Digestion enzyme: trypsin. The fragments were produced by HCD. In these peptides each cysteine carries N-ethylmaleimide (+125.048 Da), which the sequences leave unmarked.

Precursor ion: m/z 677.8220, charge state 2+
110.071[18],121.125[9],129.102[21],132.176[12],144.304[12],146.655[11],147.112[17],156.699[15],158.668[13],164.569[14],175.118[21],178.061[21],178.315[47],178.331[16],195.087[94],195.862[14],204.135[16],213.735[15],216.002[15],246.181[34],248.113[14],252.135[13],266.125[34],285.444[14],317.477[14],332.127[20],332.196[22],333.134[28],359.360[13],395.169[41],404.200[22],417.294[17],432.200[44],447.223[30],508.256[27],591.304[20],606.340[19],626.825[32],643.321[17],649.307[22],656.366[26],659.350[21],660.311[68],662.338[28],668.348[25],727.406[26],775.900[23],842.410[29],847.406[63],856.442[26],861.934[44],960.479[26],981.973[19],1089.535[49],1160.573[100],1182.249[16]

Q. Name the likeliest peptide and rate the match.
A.
#1 GHAEIWVDDQGK [99%]

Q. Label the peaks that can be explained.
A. 110.071 (Imm-H); 129.102 (y1-H2O); 147.112 (y1); 195.087 (b2); 204.135 (y2); 248.113 (b3-H2O); 266.125 (b3); 332.196 (y3); 395.169 (b4); 447.223 (y4); 508.256 (b5); 649.307 (y11(2+)); 847.406 (y7); 960.479 (y8); 1089.535 (y9); 1160.573 (y10)

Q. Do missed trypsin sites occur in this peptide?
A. The peptide contains none.